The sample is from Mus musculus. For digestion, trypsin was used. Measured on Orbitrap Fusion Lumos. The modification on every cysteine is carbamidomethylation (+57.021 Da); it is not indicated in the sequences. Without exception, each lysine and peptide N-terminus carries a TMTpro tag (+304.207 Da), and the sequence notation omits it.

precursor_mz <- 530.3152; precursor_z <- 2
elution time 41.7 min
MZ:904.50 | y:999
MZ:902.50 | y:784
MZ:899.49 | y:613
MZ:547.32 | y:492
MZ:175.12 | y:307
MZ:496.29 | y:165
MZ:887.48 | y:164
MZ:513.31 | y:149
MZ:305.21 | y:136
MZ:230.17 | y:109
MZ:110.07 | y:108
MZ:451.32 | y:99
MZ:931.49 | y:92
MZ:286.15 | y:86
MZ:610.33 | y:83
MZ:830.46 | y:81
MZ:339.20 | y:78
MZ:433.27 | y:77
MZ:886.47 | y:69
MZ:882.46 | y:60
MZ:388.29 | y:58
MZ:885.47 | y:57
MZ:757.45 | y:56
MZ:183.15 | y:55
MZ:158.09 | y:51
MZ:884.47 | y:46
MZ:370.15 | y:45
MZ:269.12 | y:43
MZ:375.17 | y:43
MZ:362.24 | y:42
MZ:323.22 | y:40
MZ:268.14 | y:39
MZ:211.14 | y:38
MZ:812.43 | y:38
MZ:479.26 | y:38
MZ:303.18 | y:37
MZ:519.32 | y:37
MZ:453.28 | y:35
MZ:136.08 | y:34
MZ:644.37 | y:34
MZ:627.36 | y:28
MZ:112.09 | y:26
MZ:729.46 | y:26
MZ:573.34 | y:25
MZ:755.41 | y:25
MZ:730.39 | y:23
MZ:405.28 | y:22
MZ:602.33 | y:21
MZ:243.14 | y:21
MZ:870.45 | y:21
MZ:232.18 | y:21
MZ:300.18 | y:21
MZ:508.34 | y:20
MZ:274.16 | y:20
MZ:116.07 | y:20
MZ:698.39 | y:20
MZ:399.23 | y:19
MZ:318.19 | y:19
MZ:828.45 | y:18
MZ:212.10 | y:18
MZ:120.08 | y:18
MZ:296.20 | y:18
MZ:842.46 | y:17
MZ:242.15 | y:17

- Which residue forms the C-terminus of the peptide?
  Arginine, symbol R.

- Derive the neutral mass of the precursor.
  In daltons, 1058.616, from (m/z − 1.00728) × 2.

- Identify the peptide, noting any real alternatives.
  GANPLQR (firm, 99%)

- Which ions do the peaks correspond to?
  175.12 [y1]; 303.18 [y2]; 513.31 [y4]; 627.36 [y5]; 698.39 [y6]; 362.24 [b1]; 433.27 [b2]; 547.32 [b3]; 644.37 [b4]; 757.45 [b5]; 158.09 [y1-NH3]; 286.15 [y2-NH3]; 399.23 [y3-NH3]; 496.29 [y4-NH3]; 610.33 [y5-NH3]; 405.28 [a2]; 519.32 [a3]; 729.46 [a5]; 339.20 [int(PLQ)]; 112.09 [R-NH3 immonium]; 305.21 [cleaved tag]

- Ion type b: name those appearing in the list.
  b1, b2, b3, b4 and b5.